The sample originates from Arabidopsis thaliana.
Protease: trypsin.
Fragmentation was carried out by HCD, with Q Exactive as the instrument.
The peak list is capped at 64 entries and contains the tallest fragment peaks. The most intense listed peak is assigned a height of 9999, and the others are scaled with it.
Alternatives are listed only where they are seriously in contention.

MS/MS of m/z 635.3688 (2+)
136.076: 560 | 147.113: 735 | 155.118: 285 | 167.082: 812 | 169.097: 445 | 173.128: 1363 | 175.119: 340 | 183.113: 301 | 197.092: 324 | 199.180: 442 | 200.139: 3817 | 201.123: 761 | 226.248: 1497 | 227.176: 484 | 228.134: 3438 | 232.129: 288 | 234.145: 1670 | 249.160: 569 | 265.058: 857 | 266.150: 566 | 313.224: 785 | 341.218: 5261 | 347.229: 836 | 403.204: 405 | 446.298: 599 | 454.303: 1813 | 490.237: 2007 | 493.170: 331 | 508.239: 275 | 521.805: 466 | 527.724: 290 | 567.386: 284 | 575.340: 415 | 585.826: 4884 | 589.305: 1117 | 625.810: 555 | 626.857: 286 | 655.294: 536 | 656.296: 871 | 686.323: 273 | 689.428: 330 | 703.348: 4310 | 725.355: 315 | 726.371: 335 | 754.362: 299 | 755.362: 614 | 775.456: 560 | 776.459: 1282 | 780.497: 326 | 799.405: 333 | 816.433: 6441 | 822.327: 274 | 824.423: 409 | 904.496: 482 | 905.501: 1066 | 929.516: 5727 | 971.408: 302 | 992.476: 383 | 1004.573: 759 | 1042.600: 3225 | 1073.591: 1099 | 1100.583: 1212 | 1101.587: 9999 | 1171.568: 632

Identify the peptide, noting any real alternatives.
#1 NLLLLNVSNNR - 0.99

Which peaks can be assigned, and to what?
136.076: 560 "none" | 147.113: 735 "none" | 155.118: 285 "none" | 167.082: 812 "none" | 169.097: 445 "none" | 173.128: 1363 "none" | 175.119: 340 "y1" | 183.113: 301 "none" | 197.092: 324 "none" | 199.180: 442 "internal-LL-CO" | 200.139: 3817 "a2" | 201.123: 761 "none" | 226.248: 1497 "none" | 227.176: 484 "internal-LL" | 228.134: 3438 "b2" | 232.129: 288 "none" | 234.145: 1670 "none" | 249.160: 569 "none" | 265.058: 857 "none" | 266.150: 566 "none" | 313.224: 785 "a3" | 341.218: 5261 "b3" | 347.229: 836 "none" | 403.204: 405 "y3" | 446.298: 599 "none" | 454.303: 1813 "b4" | 490.237: 2007 "y4" | 493.170: 331 "none" | 508.239: 275 "none" | 521.805: 466 "y9++" | 527.724: 290 "none" | 567.386: 284 "b5" | 575.340: 415 "none" | 585.826: 4884 "none" | 589.305: 1117 "y5" | 625.810: 555 "none" | 626.857: 286 "p-NH3++" | 655.294: 536 "none" | 656.296: 871 "none" | 686.323: 273 "y6-NH3" | 689.428: 330 "none" | 703.348: 4310 "y6" | 725.355: 315 "none" | 726.371: 335 "none" | 754.362: 299 "none" | 755.362: 614 "none" | 775.456: 560 "none" | 776.459: 1282 "none" | 780.497: 326 "b7" | 799.405: 333 "y7-NH3" | 816.433: 6441 "y7" | 822.327: 274 "none" | 824.423: 409 "none" | 904.496: 482 "none" | 905.501: 1066 "none" | 929.516: 5727 "y8" | 971.408: 302 "none" | 992.476: 383 "none" | 1004.573: 759 "none" | 1042.600: 3225 "y9" | 1073.591: 1099 "none" | 1100.583: 1212 "none" | 1101.587: 9999 "none" | 1171.568: 632 "none"